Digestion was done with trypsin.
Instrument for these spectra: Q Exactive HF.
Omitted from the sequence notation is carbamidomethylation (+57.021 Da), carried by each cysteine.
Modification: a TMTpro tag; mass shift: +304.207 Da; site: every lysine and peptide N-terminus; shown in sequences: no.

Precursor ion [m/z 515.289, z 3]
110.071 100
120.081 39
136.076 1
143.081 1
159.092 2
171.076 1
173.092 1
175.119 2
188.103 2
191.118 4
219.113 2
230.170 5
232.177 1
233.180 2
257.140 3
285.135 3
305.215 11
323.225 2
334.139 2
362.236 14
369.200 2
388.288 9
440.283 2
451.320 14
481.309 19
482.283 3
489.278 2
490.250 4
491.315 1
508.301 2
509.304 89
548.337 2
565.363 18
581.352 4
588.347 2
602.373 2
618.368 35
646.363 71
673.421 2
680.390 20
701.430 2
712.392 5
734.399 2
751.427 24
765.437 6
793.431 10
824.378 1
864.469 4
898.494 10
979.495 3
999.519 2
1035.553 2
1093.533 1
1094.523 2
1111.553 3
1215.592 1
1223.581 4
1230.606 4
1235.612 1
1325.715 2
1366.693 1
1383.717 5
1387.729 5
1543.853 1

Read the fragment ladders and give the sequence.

The precursor is at m/z 515.289, its charge is 3+, and its neutral mass is 1542.845 Da.

y ladder, read from the C-terminal end, beginning with water plus a proton (19.018):
y1 451.320: +432.302 = K(+304.21)
y2 565.363: +114.043 = N
y3 680.390: +115.027 = D
y4 751.427: +71.037 = A
y5 898.494: +147.067 = F
y6 1035.553: +137.059 = H
From: last y ion; to: whole peptide (MH+); difference: 508.30 = a gap that fits F + G, after taking off the terminal +304.21 (order open)

With a proton (1.007) as the starting point, the b ladder from the N-terminus reads:
b1 362.236: +361.229 = G with the terminal +304.21
b2 509.304: +147.068 = F
b3 646.363: +137.059 = H
b4 793.431: +147.068 = F
b5 864.469: +71.038 = A
b6 979.495: +115.026 = D
b7 1093.533: +114.038 = N
Last b ion to MH+ minus water: 432.31 = K(+304.21)

Calculated mass 1542.844 Da; matched peptide GFHFADNK.

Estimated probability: 0.99
Fragment matches: 110.071 is Imm-H, 120.081 is Imm-F, 191.118 is int(FA-CO), 219.113 is int(FA), 257.140 is int(FH-CO), 285.135 is int(FH), 305.215 is whole tag, 334.139 is int(FAD), 362.236 is b1, 451.320 is y1, 481.309 is a2, 490.250 is b6++, 509.304 is b2, 548.337 is y2-NH3, 565.363 is y2, 618.368 is a3, 646.363 is b3, 680.390 is y3, 734.399 is y4-NH3, 751.427 is y4, 765.437 is a4, 793.431 is b4, 864.469 is b5, 898.494 is y5, 979.495 is b6, 1035.553 is y6, 1093.533 is b7, 1543.853 is p